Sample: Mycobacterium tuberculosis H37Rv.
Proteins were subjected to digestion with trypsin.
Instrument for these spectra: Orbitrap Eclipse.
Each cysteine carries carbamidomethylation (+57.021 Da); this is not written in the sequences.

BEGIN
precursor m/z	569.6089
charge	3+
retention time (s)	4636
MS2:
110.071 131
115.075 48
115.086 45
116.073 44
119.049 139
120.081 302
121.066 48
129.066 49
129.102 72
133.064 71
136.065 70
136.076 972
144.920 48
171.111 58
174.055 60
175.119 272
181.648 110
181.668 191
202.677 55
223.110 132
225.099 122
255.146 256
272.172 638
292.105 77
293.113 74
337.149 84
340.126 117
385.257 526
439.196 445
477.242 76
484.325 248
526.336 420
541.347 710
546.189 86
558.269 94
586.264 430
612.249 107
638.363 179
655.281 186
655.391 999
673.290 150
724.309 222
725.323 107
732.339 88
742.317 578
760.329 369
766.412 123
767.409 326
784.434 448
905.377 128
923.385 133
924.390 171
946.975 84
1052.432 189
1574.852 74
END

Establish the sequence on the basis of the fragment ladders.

The 3+ precursor at m/z 569.6089 corresponds to a neutral mass of 1705.805 Da.

Reading the y ions from the C-terminus, with water plus a proton (19.018) as the start:
y1 175.119: +156.101 = R
y2 272.172: +97.053 = P
y3 385.257: +113.085 = L/I
y4 484.325: +99.068 = V
y5 541.347: +57.022 = G
y6 655.391: +114.044 = N
y7 784.434: +129.043 = E
From the final y ion to the full peptide (MH+): 922.38 = a gap that this step does not resolve

Reading from the N-terminal end, the b series starts at a proton (1.007):
b2 225.099: +224.092 = a gap that could be H + S
b3 340.126: +115.027 = D
b4 439.196: +99.070 = V
b5 586.264: +147.068 = F
b6 673.290: +87.026 = S
b7 760.329: +87.039 = S
b8 923.385: +163.056 = Y
b9 1052.432: +129.047 = E

From these steps alone: [224.092]DVFSSYENGVLPR. Read L as L or I.

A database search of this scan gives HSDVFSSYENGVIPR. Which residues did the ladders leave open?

224.092 = HS (calculated 224.091)
Calculated mass 1705.806 Da; observed 1705.805 Da.

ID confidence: almost certain
What each peak is: y1 +R 175.119, y2 +P 272.172, y3 +I 385.257, y4 +V 484.325, y5 +G 541.347, y6 +N 655.391, y7 +E 784.434, b2 +HS 225.099, b3 +D 340.126, b4 +V 439.196, b5 +F 586.264, b6 +S 673.290, b6 2+ 337.149, b7 +S 760.329, b8 +Y 923.385, b9 +E 1052.432, b11 2+ +NG 612.249, y2-NH3 255.146, y6-NH3 638.363, y7-NH3 767.409, b6-H2O 655.281, b7-H2O 742.317, b8-H2O 905.377, a5 558.269, int. YE 293.113, imm H 110.071, imm F 120.081, imm Y 136.076